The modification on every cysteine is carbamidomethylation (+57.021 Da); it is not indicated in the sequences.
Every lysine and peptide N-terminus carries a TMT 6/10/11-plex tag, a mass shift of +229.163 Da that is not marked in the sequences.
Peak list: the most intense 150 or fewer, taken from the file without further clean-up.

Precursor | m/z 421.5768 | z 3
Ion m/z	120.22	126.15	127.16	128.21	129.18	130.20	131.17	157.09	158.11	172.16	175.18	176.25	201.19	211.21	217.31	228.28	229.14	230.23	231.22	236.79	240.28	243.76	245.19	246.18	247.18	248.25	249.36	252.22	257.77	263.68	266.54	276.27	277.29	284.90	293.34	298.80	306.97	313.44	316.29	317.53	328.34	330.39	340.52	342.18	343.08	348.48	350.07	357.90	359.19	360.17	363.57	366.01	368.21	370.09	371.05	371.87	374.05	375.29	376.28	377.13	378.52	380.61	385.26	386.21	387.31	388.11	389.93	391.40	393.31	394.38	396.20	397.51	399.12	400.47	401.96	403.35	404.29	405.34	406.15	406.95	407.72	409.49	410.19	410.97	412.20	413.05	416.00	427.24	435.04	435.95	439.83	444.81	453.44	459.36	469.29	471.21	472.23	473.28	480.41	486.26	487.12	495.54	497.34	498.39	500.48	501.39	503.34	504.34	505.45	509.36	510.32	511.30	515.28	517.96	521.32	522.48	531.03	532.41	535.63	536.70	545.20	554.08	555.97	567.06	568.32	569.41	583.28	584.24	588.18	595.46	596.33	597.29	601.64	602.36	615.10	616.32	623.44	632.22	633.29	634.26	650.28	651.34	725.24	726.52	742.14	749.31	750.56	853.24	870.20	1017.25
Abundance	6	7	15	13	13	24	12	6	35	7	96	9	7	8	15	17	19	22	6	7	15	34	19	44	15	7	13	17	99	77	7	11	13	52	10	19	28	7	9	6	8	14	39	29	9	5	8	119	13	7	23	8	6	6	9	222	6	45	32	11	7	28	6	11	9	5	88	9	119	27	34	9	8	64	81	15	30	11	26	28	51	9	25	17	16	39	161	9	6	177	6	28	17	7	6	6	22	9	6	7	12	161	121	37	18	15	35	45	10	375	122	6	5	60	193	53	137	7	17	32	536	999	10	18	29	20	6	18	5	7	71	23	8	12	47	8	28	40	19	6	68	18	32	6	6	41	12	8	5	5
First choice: QRVEQFAR
Probability: 99%
Alternative assignments: none
Chemical formula: C52[13C]4H92N17[15N]O15; Calculated monoisotopic mass: 1261.7094 Da; Precursor error: -0.7 ppm; From protein: Serine hydroxymethyltransferase, mitochondrial (SHMT2, P34897); Taxon: Homo sapiens
Ions assigned:
mz,ion
158.11,y1-NH3
175.18,y1
246.18,y2
257.77,b2^2+
371.87,b4^2+
393.31,y3
394.38,y3 isotope
416.00,parent-H2O^3+
435.95,b5^2+
497.34,b2-NH3
498.39,b2-NH3 isotope
509.36,b6^2+
521.32,y4
522.48,y4 isotope
545.20,b7^2+
650.28,y5
651.34,y5 isotope
749.31,y6

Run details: Origin (species): Homo sapiens. Recorded for this sample: run type: fraction series; material: hiPSC-derived pancreatic endocrine cells and adult pancreatic islets (mixed in TMT pool); extract: basic pH reversed-phase peptide fraction. Peptides were produced with trypsin as the protease. Peptides were fragmented with CID and the spectra were recorded on Orbitrap Fusion. Low-resolution MS/MS; allow 0.5 m/z on fragment masses.